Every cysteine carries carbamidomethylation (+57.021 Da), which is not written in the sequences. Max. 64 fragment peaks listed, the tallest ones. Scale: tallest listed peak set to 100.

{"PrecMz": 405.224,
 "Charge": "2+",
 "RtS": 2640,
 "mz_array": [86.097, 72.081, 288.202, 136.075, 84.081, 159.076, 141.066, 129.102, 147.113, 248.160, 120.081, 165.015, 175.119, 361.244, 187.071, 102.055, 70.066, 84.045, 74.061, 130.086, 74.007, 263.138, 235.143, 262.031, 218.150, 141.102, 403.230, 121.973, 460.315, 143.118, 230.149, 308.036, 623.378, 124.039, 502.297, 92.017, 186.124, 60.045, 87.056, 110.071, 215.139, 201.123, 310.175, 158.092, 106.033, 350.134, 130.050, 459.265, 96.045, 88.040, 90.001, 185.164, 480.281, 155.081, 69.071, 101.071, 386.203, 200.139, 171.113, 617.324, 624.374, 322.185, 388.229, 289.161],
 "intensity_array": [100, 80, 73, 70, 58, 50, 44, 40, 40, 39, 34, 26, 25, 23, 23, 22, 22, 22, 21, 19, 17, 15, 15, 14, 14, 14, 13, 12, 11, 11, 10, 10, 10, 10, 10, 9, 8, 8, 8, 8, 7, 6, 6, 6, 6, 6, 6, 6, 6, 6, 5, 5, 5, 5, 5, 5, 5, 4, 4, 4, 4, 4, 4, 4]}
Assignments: 147.113 [y1]; 248.160 [y2]; 361.244 [y3]; 460.315 [y4]; 623.378 [y5]; 187.071 [b2]; 350.134 [b3]; 129.102 [y1-H2O]; 130.086 [y1-NH3]; 230.149 [y2-H2O]; 159.076 [a2]; 215.139 [internal IT]; 235.143 [internal YV-CO]; 263.138 [internal YV]; 72.081 [immonium V]; 74.061 [immonium T]; 84.045 [immonium E-H2O]; 84.081 [immonium K-NH3]; 86.097 [immonium L/I]; 102.055 [immonium E]; 136.075 [immonium Y]
Peptide: GEYVITK (strong, 95%)
Mods: none
Backbone bonds with an ion: 5 of 6
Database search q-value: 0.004
Protein: NADH dehydrogenase [ubiquinone] iron-sulfur protein 7, mitochondrial (ndufs7, F1QHE9)
Species: Danio rerio
Order taken from the database: G1-E2

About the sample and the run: Species of origin: Danio rerio. Proteomics of 6 day old zebrafish larvae comparing a stable C9orf72 knockdown line (C9-miR, synthetic miRNA) with wild-type siblings. The study asks how reduced C9orf72 function alters the larval proteome in an ALS/FTD model. Sample details: material: whole larvae; time: 6 days post fertilization. Digestion was done with trypsin. Recorded on Q Exactive.